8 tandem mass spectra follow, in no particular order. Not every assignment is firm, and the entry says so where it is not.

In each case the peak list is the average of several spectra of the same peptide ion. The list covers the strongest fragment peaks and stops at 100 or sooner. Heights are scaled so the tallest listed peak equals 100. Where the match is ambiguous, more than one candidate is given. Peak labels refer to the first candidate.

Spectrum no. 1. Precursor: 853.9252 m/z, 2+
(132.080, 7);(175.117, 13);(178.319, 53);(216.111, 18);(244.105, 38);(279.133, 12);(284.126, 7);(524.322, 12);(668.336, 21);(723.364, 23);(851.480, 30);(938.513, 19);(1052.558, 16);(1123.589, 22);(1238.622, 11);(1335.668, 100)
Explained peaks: y1 +R (175.117), y4 +HLV (524.322), y7 +PVM (851.480), y8 +S (938.513), y9 +N (1052.558), y10 +A (1123.589), y11 +D (1238.622), y12 +P (1335.668), y12(2+) (668.336), b2 +GW (244.105), y13-H2O(2+) (723.364), a2 (216.111), int PDA (284.126)
Candidates, best first: {"GWQPDANSPVMHLVR": "near certain, 99%"}
Formula: C75H115N23O21S

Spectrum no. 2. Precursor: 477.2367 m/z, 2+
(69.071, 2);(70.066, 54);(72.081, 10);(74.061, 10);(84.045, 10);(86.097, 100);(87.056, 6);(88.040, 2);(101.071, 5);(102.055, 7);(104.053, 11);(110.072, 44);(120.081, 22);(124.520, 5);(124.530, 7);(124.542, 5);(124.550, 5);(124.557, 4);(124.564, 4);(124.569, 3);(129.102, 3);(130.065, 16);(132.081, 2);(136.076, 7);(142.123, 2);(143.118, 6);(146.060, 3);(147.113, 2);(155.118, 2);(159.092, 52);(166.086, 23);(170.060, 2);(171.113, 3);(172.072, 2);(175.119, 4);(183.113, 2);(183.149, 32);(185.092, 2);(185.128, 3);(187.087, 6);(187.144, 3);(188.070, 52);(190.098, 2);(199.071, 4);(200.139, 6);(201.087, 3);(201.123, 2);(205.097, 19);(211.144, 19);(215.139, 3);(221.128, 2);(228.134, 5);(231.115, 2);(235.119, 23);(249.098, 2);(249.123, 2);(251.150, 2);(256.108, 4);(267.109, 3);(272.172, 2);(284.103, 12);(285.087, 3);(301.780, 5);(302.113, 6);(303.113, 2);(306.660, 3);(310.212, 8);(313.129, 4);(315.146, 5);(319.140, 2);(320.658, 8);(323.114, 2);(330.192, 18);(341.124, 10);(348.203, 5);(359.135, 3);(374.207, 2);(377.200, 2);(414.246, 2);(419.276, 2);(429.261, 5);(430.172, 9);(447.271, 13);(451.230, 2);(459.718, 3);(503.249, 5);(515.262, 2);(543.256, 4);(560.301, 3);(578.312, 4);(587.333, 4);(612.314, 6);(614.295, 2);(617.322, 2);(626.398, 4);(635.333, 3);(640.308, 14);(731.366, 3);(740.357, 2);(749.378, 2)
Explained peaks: y1 +W (205.097), y2 +N (319.140), b2 +HP (235.119), b3 +L (348.203), b4 +V (447.271), b5 +M (578.312), b6 +G (635.333), b7 +N (749.378), y1-H2O (187.087), y2-NH3 (302.113), y3-NH3 (359.135), b3-H2O (330.192), b4-H2O (429.261), b5-H2O (560.301), b6-H2O (617.322), b7-H2O (731.366), a4 (419.276), int GN (172.072), int PL-CO (183.149), int PL (211.144), int VM (231.115), int MGN (303.113), int PLV (310.212), int PLVMGN (612.314), P immonium (70.066), V immonium (72.081), L/I immonium (86.097), N immonium (87.056), M immonium (104.053), H immonium (110.072), W immonium (159.092)
Candidates, best first: {"HPLVMGNW": "near certain, 99%"}
Formula: C44H64N12O10S

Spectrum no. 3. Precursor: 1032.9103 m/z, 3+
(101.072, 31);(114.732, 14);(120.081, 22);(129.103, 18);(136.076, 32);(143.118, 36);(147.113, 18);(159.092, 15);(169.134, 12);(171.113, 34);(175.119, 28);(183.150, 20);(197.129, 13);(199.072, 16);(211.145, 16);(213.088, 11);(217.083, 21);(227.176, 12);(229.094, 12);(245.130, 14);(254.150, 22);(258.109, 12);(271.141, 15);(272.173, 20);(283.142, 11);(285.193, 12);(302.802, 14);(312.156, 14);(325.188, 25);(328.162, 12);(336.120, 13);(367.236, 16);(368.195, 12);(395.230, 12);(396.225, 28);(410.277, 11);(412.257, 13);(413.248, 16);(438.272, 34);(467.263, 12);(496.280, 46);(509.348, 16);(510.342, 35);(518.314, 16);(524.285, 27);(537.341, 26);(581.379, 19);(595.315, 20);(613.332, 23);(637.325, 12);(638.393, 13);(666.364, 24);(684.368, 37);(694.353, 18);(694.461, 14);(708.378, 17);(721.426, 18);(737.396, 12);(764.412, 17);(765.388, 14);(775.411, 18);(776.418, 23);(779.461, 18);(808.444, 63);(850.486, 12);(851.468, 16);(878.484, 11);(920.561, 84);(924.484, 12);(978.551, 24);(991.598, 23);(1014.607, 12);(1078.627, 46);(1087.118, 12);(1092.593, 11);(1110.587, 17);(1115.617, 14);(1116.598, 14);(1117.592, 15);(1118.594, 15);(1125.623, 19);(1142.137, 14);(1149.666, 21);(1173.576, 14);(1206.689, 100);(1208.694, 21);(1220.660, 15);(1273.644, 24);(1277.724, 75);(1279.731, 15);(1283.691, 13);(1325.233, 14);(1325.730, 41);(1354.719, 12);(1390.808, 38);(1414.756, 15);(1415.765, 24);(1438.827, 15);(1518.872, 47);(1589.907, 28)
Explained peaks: y1 +K (147.113), y4 +HLL (510.342), y5 +A (581.379), y6 +L (694.461), y7(2+) +E (412.257), y8 +P (920.561), y9 +A (991.598), y10 +S (1078.627), y11 +A (1149.666), y12 +G (1206.689), y13 +A (1277.724), y14 +L (1390.808), y16 +GA (1518.872), y17 +A (1589.907), b2 +GI (171.113), b7 (613.332), b8 +A (684.368), y1-H2O (129.103), y25-NH3(2+) (1142.137), b6-H2O (524.285), b8-H2O (666.364), a2 (143.118), int GGN (229.094), int QAA (271.141), Q immonium (101.072)
Candidates, best first: {"GIQAATAALQGLAGGNLAGALAGASAPELAHLLK": "near certain, 99%"}
Formula: C136H230N40O42

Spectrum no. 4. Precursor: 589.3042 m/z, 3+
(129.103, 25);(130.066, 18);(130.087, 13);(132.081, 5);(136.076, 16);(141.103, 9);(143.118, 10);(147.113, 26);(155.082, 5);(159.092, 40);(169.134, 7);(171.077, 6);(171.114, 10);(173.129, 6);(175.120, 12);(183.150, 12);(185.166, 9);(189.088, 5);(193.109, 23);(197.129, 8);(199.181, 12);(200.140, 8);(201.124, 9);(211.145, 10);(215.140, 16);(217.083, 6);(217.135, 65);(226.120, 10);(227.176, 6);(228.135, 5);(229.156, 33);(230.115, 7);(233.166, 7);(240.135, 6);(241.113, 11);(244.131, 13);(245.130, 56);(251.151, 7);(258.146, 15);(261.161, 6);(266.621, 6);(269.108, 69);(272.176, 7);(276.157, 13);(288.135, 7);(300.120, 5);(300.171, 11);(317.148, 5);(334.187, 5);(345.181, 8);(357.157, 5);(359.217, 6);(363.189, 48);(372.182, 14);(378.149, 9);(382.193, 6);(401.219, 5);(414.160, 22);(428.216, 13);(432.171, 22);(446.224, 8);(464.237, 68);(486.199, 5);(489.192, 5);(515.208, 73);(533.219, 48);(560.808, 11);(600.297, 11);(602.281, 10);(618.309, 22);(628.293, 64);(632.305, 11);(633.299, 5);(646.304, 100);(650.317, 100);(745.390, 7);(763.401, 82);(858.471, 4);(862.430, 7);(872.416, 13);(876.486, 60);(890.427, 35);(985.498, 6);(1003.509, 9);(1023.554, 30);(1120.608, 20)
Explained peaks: y1 +K (147.113), y2 +E (276.157), y3 +S (363.189), y4 +T (464.237), y5 +W (650.317), y6 +L (763.401), y7 +L (876.486), y8 +F (1023.554), y9 +P (1120.608), y9(2+) (560.808), b2 +HM (269.108), b3 +Y (432.171), b4 +T (533.219), b5 +I (646.304), b6(2+) +P (372.182), b7 +F (890.427), b8 +L (1003.509), y1-H2O (129.103), y1-NH3 (130.087), y2-H2O (258.146), y3-H2O (345.181), y4-H2O (446.224), y5-H2O (632.305), y5-NH3(2+) (317.148), y6-H2O (745.390), y7-H2O (858.471), b3-H2O (414.160), b4-H2O (515.208), b5-H2O (628.293), b7-H2O (872.416), b8-H2O (985.498), a2 (241.113), a5 (618.309), a7 (862.430), int TS-H2O (171.077), int IP-CO (183.150), int TS (189.088), int TI-H2O (197.129), int LL-CO (199.181), int IP (211.145), int TI (215.140), int SE (217.083), int PF-CO (217.135), int LL (227.176), int FL-CO (233.166), int PF (245.130), int FL (261.161), int LW-CO (272.176), int WT (288.135), int LW (300.171), int LWT (401.219), Y immonium (136.076), W immonium (159.092), y5-H2O isotope (633.299)
Candidates, best first: {"HMYTIPFLLWTSEK": "near certain, 99%"}
Formula: C85H124N18O21S

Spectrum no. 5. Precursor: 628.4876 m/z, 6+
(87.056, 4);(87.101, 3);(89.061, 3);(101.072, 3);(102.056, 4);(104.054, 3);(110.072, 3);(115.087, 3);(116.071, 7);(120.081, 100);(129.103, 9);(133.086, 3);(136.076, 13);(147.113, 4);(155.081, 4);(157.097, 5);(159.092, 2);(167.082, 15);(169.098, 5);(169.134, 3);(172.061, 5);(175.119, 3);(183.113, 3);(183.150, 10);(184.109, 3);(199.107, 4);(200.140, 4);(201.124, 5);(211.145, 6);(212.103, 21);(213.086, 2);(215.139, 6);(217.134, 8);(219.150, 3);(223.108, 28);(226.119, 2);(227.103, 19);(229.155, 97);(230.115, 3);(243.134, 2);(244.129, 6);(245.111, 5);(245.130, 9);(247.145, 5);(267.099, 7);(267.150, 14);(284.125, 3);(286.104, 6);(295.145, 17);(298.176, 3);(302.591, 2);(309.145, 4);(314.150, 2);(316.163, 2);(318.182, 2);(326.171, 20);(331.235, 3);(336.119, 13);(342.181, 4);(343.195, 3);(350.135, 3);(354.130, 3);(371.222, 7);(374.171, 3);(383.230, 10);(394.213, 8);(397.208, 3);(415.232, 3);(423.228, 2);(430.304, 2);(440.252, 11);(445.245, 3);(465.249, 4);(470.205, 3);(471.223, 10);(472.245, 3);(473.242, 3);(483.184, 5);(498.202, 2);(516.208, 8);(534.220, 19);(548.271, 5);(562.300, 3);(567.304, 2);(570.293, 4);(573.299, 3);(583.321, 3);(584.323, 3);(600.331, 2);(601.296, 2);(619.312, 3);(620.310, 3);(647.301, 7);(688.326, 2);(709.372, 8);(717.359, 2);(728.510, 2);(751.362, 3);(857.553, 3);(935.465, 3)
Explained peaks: y1 +R (175.119), y5 (573.299), y6 +D (688.326), y14(2+) (751.362), b2 +GV (157.097), b5-NH3 (470.205), a2 (129.103), Q immonium (101.072), E immonium (102.056), M immonium (104.054), Y immonium (136.076)
Candidates, best first: {"GVQAMLDAVIDYLPSPVDVPAIN[+0.9840]GILDDGKDTPAER": "toss-up, 60%", "MISSLWIAKTGLDAQQTNMDVIANNLANVSTNGFK": "long shot, 5%"}

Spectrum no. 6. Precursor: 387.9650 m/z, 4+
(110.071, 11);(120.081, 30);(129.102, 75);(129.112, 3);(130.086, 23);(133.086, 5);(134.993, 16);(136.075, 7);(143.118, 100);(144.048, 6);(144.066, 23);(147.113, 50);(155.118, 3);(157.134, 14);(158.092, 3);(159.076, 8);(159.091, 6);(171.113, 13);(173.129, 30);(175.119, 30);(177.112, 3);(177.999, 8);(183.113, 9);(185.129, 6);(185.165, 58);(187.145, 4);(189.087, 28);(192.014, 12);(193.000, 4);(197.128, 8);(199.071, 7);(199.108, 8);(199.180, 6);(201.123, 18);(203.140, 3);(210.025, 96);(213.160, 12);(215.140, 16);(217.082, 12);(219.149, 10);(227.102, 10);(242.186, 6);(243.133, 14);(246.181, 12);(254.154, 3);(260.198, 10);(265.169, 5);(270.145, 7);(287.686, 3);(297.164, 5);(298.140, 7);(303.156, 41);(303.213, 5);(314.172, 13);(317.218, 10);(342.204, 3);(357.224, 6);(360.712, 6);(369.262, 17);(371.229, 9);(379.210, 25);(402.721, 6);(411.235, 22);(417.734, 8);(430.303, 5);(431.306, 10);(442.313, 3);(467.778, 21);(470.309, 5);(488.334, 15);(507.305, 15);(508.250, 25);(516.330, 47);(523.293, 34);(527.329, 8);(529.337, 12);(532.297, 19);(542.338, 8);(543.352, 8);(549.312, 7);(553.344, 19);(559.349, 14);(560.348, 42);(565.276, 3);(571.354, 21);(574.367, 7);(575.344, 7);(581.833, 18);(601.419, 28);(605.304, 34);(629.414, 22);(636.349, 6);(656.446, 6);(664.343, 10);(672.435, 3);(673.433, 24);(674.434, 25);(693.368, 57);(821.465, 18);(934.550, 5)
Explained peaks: y1 +R (175.119), y2 +K (303.213), y4 +GF (507.305), y4(2+) (254.154), y5 +E (636.349), y6 +G (693.368), y7 +K (821.465), y7(2+) (411.235), y8 +L (934.550), y8(2+) (467.778), y9(2+) +E (532.297), y10(2+) +V (581.833), b2 +GI (171.113), y1-NH3 (158.092), y7-NH3(2+) (402.721), y9-H2O(2+) (523.293), a2 (143.118), int VEL (342.204), int ELK (371.229), F immonium (120.081), R immonium (129.112)
Candidates, best first: {"GIDTVELKGEGFKR": "near certain, 99%"}
Formula: C68H113N19O22

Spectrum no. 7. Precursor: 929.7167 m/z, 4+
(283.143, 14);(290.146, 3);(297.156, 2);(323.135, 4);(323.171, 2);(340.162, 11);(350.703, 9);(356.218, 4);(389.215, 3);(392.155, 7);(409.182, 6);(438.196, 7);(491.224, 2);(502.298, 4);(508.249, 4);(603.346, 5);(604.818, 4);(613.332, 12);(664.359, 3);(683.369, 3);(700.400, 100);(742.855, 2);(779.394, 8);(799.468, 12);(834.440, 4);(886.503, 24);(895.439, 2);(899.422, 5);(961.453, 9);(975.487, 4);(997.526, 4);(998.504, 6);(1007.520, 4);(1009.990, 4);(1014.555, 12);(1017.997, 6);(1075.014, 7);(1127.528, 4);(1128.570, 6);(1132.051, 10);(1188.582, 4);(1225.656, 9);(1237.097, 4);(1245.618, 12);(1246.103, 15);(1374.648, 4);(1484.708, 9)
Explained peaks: y2 +DR (290.146), y3 +V (389.215), y4 +L (502.298), y5 +T (603.346), y6 +P (700.400), y6(2+) (350.703), y7 +V (799.468), y8 +S (886.503), y9 +Q (1014.555), y11 +PN (1225.656), y11(2+) (613.332), b8 (899.422), b9 +V (998.504), b10 +E (1127.528), b13 +KDN (1484.708), b13(2+) (742.855), b17(2+) (961.453), b18(2+) +L (1017.997), b20(2+) +ID (1132.051), b21(2+) +L (1188.582), b22(2+) +N[+0.9840] (1246.103), y6-NH3 (683.369), y9-NH3 (997.526), y11-NH3(2+) (604.818), b22-H2O(2+) (1237.097), int PPQ (323.171), int PNQ (340.162), int PPQD (438.196), int PPQDLI (664.359)
Candidates, best first: {"GVSFEIEHVEKDNPPQDLIDLN[+0.9840]PNQSVPTLVDR": "near certain, 98%"}
Formula: C162H255N43O57

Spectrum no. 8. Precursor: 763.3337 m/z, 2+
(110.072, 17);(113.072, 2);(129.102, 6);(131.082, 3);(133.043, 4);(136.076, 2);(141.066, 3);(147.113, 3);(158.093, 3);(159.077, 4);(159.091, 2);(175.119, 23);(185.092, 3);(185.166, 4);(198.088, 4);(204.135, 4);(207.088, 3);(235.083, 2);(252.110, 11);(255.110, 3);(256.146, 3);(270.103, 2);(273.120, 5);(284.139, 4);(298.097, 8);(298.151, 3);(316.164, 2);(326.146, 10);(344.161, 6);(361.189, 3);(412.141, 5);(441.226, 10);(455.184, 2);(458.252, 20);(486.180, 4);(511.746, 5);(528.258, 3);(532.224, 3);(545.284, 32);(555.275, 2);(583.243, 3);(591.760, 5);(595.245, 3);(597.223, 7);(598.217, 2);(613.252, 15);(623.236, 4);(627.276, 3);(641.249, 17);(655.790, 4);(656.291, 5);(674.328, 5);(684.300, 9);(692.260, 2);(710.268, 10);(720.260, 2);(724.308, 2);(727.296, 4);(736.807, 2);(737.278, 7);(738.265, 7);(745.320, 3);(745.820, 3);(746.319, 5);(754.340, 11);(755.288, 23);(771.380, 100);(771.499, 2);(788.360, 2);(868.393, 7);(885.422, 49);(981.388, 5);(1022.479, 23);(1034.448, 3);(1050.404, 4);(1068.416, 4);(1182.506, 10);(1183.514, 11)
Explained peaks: y1 +R (175.119), y3 +PW (458.252), y4 +S (545.284), y5 +E (674.328), y6 +P (771.380), y7 +N (885.422), y8 +H (1022.479), y8(2+) (511.746), y9 +C[+57.0215] (1182.506), y9(2+) (591.760), y10(2+) +A (627.276), y11(2+) +G (655.790), y12(2+) +G (684.300), b2 +GT (159.077), b4 +GG (273.120), b5 +A (344.161), b7 +C[+57.0215]H (641.249), b8 +N (755.288), b10 +PE (981.388), b11 +S (1068.416), b12(2+) +P (583.243), y1-NH3 (158.093), y3-NH3 (441.226), y4-NH3 (528.258), y7-NH3 (868.393), b2-H2O (141.066), b3-H2O (198.088), b4-H2O (255.110), b5-H2O (326.146), b6-H2O (486.180), b7-H2O (623.236), b8-H2O (737.278), b8-NH3 (738.265), b11-H2O (1050.404), a2 (131.082), a5 (316.164), a7 (613.252), a8 (727.296), int SP (185.092), int HN (252.110), int PW-CO (256.146), int C[+57.0215]H-CO (270.103), int PW (284.139), int C[+57.0215]H (298.097), int C[+57.0215]HN (412.141), H immonium (110.072), C(cam) immonium (133.043), W immonium (159.091), y11(2+) isotope (656.291), y9 isotope (1183.514)
Candidates, best first: {"GTGGAC[+57.0215]HNPESPWR": "near certain, 99%"}
Formula: C63H92N22O21S

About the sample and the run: The specimen is from Escherichia coli. Peptides were fragmented with HCD.